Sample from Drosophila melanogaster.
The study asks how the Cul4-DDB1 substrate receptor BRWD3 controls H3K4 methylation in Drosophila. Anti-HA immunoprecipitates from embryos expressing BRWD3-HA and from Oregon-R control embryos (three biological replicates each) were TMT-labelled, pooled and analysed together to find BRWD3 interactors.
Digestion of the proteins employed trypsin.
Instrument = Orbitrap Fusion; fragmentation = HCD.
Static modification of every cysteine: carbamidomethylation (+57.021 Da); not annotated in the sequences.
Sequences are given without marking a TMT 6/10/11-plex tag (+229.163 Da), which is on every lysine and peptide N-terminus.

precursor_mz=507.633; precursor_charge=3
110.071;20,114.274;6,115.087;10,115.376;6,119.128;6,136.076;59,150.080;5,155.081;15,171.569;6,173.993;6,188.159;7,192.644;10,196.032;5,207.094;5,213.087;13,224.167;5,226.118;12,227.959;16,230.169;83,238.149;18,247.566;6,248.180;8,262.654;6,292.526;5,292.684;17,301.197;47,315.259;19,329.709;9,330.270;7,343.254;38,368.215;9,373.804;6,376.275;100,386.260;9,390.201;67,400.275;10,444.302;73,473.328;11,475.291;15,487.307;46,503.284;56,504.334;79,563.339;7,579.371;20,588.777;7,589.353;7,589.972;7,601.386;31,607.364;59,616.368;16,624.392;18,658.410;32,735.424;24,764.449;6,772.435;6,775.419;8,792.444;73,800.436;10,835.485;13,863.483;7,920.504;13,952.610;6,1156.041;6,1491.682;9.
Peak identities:
y1	376.275
y2	504.334
y3	601.386
y3²⁺	301.197
y4	658.410
y4²⁺	329.709
b1	343.254
b2	444.302
b3	607.364
b4	735.424
b5	792.444
b6	863.483
b7	920.504
y2-NH3	487.307
y3-NH3²⁺	292.684
b3-H2O	589.353
b5-NH3	775.419
a1	315.259
a3	579.371
a5	764.449
a6	835.485
int. GP	155.081
int. PQ	226.118
imm Y	136.076
tag ion	230.169
Likeliest peptide: ITYQGAGPQK
Confidence: 99%
Runners-up: none found
Theoretical neutral mass: 1519.8764 Da
Intensity explained: 66%
Cleavages seen: 9 of 9
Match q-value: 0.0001
Protein match: Protein ref(2)P (ref(2)P, P14199)
Protein's organism: Drosophila melanogaster
Order taken from the database: none